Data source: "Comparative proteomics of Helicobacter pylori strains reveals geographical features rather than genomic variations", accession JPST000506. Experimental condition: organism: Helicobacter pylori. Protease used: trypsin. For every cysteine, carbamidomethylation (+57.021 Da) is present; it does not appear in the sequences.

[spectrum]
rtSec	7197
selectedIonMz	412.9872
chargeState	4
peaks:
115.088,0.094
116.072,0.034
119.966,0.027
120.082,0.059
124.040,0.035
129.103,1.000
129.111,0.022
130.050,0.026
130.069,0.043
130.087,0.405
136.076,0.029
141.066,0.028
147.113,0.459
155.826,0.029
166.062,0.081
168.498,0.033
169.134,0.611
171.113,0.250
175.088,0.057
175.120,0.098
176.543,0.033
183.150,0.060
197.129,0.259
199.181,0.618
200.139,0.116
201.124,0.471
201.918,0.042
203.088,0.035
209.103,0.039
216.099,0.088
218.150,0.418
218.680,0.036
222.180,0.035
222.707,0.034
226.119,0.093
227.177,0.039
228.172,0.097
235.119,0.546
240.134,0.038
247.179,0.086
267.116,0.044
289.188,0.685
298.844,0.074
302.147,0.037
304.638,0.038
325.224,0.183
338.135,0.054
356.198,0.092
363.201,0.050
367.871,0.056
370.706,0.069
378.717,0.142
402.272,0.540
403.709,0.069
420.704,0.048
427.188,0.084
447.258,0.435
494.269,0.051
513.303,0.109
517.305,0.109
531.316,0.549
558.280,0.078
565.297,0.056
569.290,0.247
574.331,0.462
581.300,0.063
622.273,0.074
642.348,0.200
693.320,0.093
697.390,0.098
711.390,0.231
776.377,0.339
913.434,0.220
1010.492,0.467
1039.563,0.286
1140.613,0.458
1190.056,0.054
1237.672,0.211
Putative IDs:
  PVKPVKEDPQELAAK (confidence 99%)
Molecular formula: C74H125N19O23
Backbone bonds with an ion: 8 of 14
Residues whose order the peaks leave open: P1-V2, P4-D8, P9-Q10
What each peak is: 129.103 y1-H2O; 130.087 y1-NH3; 147.113 y1; 169.134 a2; 197.129 b2; 200.139 y2-H2O; 201.124 y2-NH3; 218.150 y2; 289.188 y3; 325.224 b3; 378.717 y7²⁺; 402.272 y4; 447.258 b8²⁺; 513.303 y5-H2O; 531.316 y5; 569.290 int PVKED; 642.348 y6-NH3